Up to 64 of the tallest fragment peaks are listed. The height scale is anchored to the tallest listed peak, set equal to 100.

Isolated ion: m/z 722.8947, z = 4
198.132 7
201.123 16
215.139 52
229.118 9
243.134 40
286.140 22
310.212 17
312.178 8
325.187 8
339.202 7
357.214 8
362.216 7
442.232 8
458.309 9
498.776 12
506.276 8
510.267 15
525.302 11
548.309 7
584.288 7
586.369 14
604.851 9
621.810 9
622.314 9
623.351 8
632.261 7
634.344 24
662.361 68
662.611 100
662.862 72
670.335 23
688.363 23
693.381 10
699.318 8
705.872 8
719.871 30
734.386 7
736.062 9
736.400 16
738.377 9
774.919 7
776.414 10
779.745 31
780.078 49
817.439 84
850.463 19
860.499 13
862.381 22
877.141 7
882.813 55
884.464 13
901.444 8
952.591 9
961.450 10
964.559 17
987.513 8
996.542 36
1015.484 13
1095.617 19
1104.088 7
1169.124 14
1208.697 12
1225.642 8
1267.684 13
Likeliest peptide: LEPVIMELERQENVLVIC(+57.02)HQAVLR (0.99)
Modifications: carbamidomethylation on C18
Formula: C126H214N36O37S2
Calculated mass: 2887.5412 Da
Source protein: 6-phosphofructo-2-kinase/fructose-2,6-bisphosphatase 3 (PFKFB3, Q16875)
Taxon: Homo sapiens
Precursor neutral mass: 2887.550 Da
Order not shown by the fragments: L1-E2, E7-E12, N13-V14, A21-R24
Fragment ions: 662.611 = y22^4 M+1 | 817.439 = y20^3 | 662.862 = y22^4 M+2 | 662.361 = y22^4 | 882.813 = y22^3 | 215.139 = a2 | 780.078 = y19^3 M+1 | 243.134 = b2 | 996.542 = y8 | 779.745 = y19^3 | 850.463 = y21^3 | 1095.617 = y9 | 310.212 = int. PVI | 736.400 = y18^3 M+1 | 1169.124 = y19^2 | 586.369 = y5 | 498.776 = y8^2 | 1208.697 = y10 | 458.309 = y4 | 604.851 = y10^2 | 736.062 = y18^3 | 1225.642 = y20^2 | 442.232 = y7^2 | 548.309 = y9^2 | 362.216 = y6^2 | 734.386 = b12^2

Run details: Biological source: Homo sapiens. Recorded for this sample: strain: A549; material: cells; treatment: TNF-alpha; extract: FLAG-TNF receptor complex pull-down, in-gel digestion; method: SILAC labelling; fraction: 5. Proteins were cut into peptides with trypsin. How were the ions fragmented? By HCD.